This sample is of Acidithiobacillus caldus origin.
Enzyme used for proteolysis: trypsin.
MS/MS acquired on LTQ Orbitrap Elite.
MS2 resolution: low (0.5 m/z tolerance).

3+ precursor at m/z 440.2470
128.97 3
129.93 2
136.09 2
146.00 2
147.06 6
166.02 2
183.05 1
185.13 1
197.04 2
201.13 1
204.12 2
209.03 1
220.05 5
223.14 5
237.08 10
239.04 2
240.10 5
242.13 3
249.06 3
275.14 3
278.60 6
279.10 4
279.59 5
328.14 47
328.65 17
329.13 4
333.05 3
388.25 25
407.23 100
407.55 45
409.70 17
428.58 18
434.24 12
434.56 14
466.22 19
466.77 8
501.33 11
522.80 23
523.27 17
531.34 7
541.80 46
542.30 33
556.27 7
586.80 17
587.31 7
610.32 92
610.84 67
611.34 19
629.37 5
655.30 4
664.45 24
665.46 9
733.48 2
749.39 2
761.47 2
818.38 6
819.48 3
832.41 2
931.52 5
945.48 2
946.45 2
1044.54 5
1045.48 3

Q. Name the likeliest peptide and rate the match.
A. VHRFDYLLQK 0.99

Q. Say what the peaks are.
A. 407.23 [y9+++]; 610.32 [y9++]; 328.14 [b5++]; 541.80 [y8++]; 388.25 [y3]; 664.45 [y5]; 522.80 [b8++]; 466.22 [b7++]; 586.80 [b9++]; 409.70 [b6++]; 434.56 [precursor-H2O+++]; 501.33 [y4]; 237.08 [b2]; 665.46 [y5 isotope]; 147.06 [y1]; 818.38 [b6]; 1044.54 [b8]; 931.52 [b7]; 655.30 [b5]; 275.14 [y2]; 819.48 [b6 isotope]; 1045.48 [b8 isotope]; 333.05 [y5++]; 136.09 [immonium Y]